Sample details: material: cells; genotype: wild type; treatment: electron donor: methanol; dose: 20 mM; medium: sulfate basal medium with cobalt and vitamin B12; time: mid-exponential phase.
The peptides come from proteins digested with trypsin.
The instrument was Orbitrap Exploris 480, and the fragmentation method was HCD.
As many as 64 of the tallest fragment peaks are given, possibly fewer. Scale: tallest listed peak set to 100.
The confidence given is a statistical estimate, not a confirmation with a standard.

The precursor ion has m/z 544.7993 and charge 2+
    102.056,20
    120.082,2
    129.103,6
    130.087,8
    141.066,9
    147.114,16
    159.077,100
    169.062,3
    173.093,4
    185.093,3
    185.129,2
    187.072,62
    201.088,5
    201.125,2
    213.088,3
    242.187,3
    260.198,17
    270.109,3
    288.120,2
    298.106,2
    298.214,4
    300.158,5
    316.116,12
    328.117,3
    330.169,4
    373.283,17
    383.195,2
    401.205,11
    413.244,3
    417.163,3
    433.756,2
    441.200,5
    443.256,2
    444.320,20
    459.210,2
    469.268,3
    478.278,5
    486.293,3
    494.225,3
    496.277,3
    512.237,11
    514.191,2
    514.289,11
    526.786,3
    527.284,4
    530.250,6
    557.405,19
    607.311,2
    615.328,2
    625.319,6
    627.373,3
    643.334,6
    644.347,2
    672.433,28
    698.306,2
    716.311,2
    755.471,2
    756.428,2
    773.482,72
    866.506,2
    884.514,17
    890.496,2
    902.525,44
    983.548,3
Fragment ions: 102.056 is imm E | 129.103 is y1-18 | 130.087 is y1-17 | 147.114 is y1 | 159.077 is a2 | 169.062 is b2-18 | 173.093 is internal AE-28 | 185.129 is internal LA | 187.072 is b2 | 201.088 is internal AE | 242.187 is y2-18 | 260.198 is y2 | 288.120 is a3 | 298.106 is b3-18 | 298.214 is internal LAL | 300.158 is internal DLA | 316.116 is b3 | 330.169 is internal TDL | 373.283 is y3 | 401.205 is internal TDLA | 413.244 is internal DLAL | 417.163 is b4 | 443.256 is y8-17^2 | 444.320 is y4 | 459.210 is internal ETDL | 478.278 is y9-18^2 | 557.405 is y5 | 672.433 is y6 | 698.306 is b7-18 | 716.311 is b7 | 755.471 is y7-18 | 773.482 is y7 | 884.514 is y8-18 | 902.525 is y8
Possible peptides:
1. DAETDLALLK	high
Chemical formula: C47H81N11O18; Calculated mass: 1087.5761 Da; Explained intensity: 83%; Protein match: Probable periplasmic serine endoprotease DegP-like (C3Y92_07075, A0A4P6HKI1); Residues: 142-151; Measured neutral mass: 1087.584 Da; Order not shown by the fragments: D1-A2